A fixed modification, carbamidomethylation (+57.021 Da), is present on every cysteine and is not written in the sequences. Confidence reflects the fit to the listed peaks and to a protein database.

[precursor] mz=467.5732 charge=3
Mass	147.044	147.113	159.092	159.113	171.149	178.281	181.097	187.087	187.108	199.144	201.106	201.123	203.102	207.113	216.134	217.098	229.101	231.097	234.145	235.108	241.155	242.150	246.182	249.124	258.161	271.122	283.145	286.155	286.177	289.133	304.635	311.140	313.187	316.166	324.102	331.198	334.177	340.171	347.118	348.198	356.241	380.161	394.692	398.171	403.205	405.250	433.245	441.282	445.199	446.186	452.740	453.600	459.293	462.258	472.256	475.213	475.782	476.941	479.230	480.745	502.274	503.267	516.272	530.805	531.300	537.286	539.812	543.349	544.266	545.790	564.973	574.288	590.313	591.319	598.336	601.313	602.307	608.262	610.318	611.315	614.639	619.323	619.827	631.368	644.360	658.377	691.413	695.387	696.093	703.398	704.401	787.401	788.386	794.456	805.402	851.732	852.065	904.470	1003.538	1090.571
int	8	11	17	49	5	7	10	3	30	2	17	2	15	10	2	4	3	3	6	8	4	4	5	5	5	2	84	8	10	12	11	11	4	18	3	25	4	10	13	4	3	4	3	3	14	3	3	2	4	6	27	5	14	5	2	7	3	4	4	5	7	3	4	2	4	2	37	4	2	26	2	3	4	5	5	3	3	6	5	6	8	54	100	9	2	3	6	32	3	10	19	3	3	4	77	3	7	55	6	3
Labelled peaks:
  147.113 y1
  234.145 y2
  331.198 y3
  459.293 y4
  619.323 y5
  805.402 y6
  403.205 y6 2+
  904.470 y7
  452.740 y7 2+
  1003.538 y8
  502.274 y8 2+
  1090.571 y9
  545.790 y9 2+
  311.140 b2
  398.171 b3
  216.134 y2-H2O
  313.187 y3-H2O
  441.282 y4-H2O
  601.313 y5-H2O
  394.692 y6-NH3 2+
  610.318 y10-H2O 2+
  380.161 b3-H2O
  479.230 b4-H2O
  283.145 a2
  159.113 internal SV-CO
  171.149 internal VV-CO
  187.108 internal SV
  199.144 internal VV
  207.113 internal FS-CO
  217.098 internal FS-H2O
  235.108 internal FS
  258.161 internal VW-CO
  286.155 internal VW
  286.177 internal SVV
  289.133 internal CK
  316.166 internal FSV-H2O
  334.177 internal FSV
  347.118 internal WC
  433.245 internal FSVV
  446.186 internal VWC
  472.256 internal SVVW
  475.213 internal WCK
  159.092 immonium W
Suggested sequence: YFSVVWCKPSK
Certainty: confident, 99%
Modifications: only the fixed ones; Elemental formula: C67H97N15O16S; Theoretical neutral mass: 1399.6958 Da; Intensity explained: 60%; Backbone bonds with an ion: 9 of 10; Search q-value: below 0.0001; Protein match: DNA repair and recombination protein RAD54B (RAD54B, Q9Y620); Species: Homo sapiens; Residues the ladder does not order: Y1-F2

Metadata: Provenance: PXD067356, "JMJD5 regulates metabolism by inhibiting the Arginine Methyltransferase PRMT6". The study's record names Homo sapiens and Mus musculus. Experimental condition: genotype: JMJD5 catalytically dead mutant. Enzymatic digestion was performed using trypsin. MS instrument: Orbitrap Fusion Lumos | fragmentation: HCD.